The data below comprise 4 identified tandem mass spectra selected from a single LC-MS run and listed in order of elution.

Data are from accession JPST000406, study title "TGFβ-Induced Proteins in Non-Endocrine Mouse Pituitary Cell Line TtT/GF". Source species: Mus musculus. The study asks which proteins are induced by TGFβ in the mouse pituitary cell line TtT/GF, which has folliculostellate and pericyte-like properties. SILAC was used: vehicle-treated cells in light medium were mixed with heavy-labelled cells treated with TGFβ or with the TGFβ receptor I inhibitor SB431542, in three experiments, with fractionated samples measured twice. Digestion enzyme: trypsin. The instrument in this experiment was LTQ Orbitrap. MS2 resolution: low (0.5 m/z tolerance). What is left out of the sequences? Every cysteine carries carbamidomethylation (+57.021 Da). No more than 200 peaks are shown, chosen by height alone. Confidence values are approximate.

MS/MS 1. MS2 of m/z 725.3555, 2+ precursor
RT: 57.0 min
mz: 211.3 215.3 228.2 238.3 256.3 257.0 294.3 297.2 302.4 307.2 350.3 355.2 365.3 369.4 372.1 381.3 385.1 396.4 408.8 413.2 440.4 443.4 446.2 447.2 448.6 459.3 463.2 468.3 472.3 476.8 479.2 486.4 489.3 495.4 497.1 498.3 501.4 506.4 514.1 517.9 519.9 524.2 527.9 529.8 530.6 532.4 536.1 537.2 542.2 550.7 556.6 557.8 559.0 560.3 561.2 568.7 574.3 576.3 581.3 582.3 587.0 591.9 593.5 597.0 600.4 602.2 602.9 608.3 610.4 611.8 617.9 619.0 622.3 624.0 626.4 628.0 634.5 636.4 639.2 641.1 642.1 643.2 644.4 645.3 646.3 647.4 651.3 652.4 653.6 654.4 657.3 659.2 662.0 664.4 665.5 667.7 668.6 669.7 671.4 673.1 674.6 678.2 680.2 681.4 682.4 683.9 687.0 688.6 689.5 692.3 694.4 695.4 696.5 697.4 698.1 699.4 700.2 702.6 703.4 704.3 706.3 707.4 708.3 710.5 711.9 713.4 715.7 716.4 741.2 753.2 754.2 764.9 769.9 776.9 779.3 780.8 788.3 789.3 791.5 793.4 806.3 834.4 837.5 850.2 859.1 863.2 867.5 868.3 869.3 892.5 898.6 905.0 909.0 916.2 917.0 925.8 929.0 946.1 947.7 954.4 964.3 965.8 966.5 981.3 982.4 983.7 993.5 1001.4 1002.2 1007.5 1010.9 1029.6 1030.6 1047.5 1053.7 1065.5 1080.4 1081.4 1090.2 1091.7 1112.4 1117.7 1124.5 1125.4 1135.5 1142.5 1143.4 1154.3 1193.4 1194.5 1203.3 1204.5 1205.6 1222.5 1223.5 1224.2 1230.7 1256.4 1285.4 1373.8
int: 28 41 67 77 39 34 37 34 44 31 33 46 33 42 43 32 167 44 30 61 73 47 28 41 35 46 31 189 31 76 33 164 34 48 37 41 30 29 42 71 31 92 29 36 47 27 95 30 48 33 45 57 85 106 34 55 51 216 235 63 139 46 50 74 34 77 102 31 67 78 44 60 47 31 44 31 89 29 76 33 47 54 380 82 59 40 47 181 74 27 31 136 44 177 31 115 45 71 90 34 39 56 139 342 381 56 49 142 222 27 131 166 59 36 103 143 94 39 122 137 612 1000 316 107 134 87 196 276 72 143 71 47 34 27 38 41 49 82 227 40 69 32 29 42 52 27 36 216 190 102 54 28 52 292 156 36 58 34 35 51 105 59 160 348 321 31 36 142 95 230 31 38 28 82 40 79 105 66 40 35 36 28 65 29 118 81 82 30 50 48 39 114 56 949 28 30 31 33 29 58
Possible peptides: {"NISQDTFGTTFGR(+6)": "confident, 99%"}
Peaks accounted for: y3 at 385.1; y4 at 486.4; y6 at 644.4; y7 at 791.5; y8 at 892.5; y9 at 1007.5; y10 at 1135.5; y11 at 1222.5; b2 at 228.2; b6 at 659.2; b7 at 806.3; b9 at 964.3; b10 at 1065.5; y4-H2O at 468.3; y11-H2O at 1204.5; b3-H2O at 297.2; b7-H2O at 788.3; b7-NH3 at 789.3; b10-H2O at 1047.5; parent-H2O++ at 716.4; y6 isotope at 645.3; y11 isotope at 1223.5

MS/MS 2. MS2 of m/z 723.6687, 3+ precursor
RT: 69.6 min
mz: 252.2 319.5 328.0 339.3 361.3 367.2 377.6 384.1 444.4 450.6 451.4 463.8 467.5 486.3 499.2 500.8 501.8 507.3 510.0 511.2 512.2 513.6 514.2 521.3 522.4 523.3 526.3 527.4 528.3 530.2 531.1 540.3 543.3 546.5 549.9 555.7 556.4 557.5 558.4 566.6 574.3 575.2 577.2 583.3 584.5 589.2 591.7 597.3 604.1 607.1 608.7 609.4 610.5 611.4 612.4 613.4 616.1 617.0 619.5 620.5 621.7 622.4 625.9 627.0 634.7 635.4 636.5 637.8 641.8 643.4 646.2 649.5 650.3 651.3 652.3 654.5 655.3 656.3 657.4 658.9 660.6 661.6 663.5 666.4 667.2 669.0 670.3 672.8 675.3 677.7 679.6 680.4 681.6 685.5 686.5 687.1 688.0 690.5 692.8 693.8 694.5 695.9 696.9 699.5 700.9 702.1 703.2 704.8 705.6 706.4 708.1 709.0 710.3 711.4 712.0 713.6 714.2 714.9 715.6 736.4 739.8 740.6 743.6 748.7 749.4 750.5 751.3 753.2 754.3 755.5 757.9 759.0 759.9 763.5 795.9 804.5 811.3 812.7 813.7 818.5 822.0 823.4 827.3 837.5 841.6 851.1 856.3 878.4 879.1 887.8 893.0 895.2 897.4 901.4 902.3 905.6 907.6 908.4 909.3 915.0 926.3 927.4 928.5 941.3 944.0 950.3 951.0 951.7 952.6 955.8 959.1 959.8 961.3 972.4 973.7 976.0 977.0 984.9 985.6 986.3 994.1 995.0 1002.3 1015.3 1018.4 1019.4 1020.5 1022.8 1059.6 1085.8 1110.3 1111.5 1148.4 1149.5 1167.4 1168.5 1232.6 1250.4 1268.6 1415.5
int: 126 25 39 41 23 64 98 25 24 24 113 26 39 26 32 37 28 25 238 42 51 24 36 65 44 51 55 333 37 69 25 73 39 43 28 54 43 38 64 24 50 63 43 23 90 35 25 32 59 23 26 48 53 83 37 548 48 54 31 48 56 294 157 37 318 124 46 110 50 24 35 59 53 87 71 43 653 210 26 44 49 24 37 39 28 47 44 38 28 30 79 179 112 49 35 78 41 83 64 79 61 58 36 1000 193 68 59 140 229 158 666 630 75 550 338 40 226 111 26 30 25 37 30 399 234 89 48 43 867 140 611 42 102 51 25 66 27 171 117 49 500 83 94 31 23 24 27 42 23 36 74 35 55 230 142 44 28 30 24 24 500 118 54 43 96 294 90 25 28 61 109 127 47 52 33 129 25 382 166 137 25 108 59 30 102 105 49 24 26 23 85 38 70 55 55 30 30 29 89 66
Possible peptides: {"GPQLFHMDPSGTFVQCDAR(+6)": "confident, 99%"}
Peaks accounted for: y2 at 252.2; y3 at 367.2; y4 at 527.4; y5 at 655.3; y6 at 754.3; y7 at 901.4; y7++ at 451.4; y9 at 1059.6; y11++ at 622.4; y16++ at 944.0; y18+++ at 704.8; b5 at 543.3; b8 at 926.3; b10 at 1110.3; b11++ at 584.5; b12 at 1268.6; b12++ at 634.7; b13 at 1415.5; b13++ at 708.1; b14++ at 757.9; b15++ at 822.0; b17++ at 959.8; b18++ at 995.0; y11-H2O++ at 613.4; b12-H2O++ at 625.9; b13-H2O++ at 699.5; y4 isotope at 528.3; y5 isotope at 656.3; y6 isotope at 755.5; y7 isotope at 902.3; b8 isotope at 927.4; b10 isotope at 1111.5

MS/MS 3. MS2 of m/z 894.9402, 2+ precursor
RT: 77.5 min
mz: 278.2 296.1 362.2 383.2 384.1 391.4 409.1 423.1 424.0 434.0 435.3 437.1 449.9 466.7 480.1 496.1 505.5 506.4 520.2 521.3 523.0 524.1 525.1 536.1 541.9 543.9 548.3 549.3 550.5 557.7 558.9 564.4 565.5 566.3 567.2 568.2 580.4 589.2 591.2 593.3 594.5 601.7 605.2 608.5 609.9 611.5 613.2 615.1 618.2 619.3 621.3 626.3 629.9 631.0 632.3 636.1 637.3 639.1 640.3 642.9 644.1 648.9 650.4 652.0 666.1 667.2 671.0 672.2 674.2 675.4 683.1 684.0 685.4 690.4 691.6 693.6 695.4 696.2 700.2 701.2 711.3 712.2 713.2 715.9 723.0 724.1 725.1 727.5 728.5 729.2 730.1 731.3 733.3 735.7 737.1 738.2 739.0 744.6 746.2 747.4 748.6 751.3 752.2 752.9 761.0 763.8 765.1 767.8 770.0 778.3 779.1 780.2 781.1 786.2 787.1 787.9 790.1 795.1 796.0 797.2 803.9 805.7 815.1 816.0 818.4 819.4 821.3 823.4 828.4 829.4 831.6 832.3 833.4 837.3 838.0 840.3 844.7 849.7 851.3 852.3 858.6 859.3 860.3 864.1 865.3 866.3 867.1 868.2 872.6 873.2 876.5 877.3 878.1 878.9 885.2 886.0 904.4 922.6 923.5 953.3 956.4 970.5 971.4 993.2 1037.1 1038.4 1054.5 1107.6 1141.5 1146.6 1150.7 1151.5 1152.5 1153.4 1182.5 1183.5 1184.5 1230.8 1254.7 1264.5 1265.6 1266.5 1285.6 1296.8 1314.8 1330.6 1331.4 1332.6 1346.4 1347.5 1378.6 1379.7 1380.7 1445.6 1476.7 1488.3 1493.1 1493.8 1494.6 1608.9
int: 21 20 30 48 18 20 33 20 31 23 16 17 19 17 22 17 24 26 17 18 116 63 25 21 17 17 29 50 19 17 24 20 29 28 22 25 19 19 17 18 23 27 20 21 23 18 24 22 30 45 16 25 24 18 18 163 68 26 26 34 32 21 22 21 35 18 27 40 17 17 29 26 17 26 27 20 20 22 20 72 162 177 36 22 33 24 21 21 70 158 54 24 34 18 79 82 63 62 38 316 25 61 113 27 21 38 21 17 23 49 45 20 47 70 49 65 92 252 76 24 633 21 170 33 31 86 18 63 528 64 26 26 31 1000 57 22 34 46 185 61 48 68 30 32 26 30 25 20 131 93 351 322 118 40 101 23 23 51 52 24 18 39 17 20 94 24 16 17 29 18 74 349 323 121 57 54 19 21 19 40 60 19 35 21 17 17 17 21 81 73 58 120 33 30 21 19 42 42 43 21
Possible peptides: {"DSYSAICSTAQR(+6)VYR(+6)": "confident, 98%"}
Peaks accounted for: y5 at 733.3; y10 at 1265.6; y12++ at 712.2; y14++ at 837.3; b12 at 1346.4; b13 at 1445.6; b6-H2O at 619.3; b8-H2O at 866.3; b10-H2O at 1038.4; y10 isotope at 1266.5; b12 isotope at 1347.5

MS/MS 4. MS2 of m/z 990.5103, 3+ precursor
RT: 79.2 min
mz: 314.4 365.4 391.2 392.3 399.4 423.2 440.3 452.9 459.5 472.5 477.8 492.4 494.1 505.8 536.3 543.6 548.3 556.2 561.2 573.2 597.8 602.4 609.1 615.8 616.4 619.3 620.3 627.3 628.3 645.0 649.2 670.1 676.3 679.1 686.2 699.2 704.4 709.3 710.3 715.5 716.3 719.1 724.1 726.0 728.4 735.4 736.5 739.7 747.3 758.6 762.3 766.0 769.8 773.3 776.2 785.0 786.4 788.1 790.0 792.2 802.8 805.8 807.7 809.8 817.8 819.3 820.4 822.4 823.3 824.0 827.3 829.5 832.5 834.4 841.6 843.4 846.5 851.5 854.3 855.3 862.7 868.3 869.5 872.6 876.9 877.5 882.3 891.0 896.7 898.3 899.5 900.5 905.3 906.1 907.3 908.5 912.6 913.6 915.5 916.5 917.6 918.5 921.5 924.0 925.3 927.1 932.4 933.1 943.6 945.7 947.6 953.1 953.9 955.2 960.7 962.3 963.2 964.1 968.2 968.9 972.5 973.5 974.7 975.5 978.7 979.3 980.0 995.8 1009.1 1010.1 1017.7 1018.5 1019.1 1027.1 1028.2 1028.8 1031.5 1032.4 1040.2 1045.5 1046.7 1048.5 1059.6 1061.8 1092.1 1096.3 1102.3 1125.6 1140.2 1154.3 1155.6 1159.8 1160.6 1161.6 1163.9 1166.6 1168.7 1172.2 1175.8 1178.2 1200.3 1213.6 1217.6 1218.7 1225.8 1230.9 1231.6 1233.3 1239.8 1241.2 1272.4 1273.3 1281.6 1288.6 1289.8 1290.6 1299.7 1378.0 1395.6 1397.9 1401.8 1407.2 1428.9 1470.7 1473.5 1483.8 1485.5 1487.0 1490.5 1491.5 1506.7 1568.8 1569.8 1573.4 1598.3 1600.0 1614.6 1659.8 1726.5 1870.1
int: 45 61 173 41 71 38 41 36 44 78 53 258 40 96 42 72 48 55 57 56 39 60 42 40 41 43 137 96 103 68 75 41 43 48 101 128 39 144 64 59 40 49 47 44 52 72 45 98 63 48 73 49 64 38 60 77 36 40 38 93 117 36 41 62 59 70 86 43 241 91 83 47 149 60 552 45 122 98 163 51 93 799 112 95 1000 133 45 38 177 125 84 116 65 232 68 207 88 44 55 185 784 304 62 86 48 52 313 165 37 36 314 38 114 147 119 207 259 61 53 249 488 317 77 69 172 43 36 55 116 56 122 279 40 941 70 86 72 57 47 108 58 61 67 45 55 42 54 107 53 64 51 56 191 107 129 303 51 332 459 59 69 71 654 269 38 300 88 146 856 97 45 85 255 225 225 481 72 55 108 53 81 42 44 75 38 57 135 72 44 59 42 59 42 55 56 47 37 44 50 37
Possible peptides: {"FGGEHVPNSPFQVTALAGDQPTVQTPLR(+6)": "confident, 99%"}
Peaks accounted for: y4 at 492.4; y5 at 620.3; y8 at 917.6; y9 at 1045.5; y10 at 1160.6; y11 at 1217.6; y12 at 1288.6; y13 at 1401.8; y22++ at 1172.2; b6 at 627.3; b9 at 925.3; b13++ at 699.2; b15 at 1568.8; b16++ at 841.6; b17++ at 876.9; b19++ at 963.2; b20++ at 1027.1; b23++ at 1175.8; b24++ at 1239.8; b27++ at 1395.6; b9-NH3 at 908.5; b16-H2O++ at 832.5; b23-H2O++ at 1166.6; b24-H2O++ at 1230.9; y3 or b4 at 391.2; y7 or b8-H2O at 820.4; y24++ or b25++ at 1290.6; y8 isotope at 918.5; y10 isotope at 1161.6; y11 isotope at 1218.7; y12 isotope at 1289.8; b15 isotope at 1569.8